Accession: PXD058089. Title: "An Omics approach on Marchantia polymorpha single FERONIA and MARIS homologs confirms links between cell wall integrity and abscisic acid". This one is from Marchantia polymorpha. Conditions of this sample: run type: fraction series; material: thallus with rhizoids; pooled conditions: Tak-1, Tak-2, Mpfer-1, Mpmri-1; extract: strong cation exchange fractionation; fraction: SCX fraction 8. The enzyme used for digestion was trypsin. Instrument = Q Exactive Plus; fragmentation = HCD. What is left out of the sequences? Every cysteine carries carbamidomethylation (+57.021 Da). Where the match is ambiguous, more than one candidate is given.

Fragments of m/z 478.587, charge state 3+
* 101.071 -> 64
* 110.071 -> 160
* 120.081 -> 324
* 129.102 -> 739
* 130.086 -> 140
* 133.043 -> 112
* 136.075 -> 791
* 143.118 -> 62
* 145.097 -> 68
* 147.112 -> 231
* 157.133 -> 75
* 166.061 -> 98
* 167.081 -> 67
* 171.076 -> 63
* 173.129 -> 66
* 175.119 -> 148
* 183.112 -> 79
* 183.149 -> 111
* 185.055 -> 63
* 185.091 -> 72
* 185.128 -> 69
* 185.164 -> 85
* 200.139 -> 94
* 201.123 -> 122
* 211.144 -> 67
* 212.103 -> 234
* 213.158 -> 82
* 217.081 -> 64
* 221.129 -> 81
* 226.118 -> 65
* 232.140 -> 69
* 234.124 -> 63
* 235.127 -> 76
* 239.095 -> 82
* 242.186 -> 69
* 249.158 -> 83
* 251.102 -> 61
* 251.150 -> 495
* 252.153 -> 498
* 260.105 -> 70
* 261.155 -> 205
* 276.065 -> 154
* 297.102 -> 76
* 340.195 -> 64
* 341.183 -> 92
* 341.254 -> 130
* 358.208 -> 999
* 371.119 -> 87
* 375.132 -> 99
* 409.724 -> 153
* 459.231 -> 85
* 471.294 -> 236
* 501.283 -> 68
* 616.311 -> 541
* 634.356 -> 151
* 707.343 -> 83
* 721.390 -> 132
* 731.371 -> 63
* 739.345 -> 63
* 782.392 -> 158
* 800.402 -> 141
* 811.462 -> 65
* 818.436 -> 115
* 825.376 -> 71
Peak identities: 358.208 = y3, 136.075 = imm. Y, 129.102 = y1-H2O, 616.311 = b5, 251.150 = b4++, 471.294 = y4, 212.103 = internal PN, 147.112 = y1, 261.155 = y2, 782.392 = b7-H2O, 276.065 = internal CD, 409.724 = y7++, 634.356 = y5, 800.402 = b7, 130.086 = y1-NH3, 721.390 = y6, 341.254 = b3, 818.436 = y7, 133.043 = imm. C(cam), 183.149 = internal LP-CO, 375.132 = internal VCD, 341.183 = y3-NH3, 185.164 = internal IV-CO, 213.158 = internal IV, 185.091 = internal PS, 260.105 = internal VC, 242.186 = b2, 501.283 = b4, 167.081 = internal PS-H2O, 211.144 = internal LP, 340.195 = y3-H2O, 251.102 = internal SY
Best match: KIVCDPSYLPNK
Estimated confidence: almost certain, 99%
Could also be: -
Modifications: only the fixed ones
Chemical formula: C64H104N16O19S
Intensity explained: 68%
Bonds covered: 10 of 11
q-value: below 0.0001
Protein match: Guanosine nucleotide diphosphate dissociation inhibitor (AXG93_4620s1770, A0A176VYM0)
Species: Marchantia polymorpha
Residues the ladder does not order: K1-I2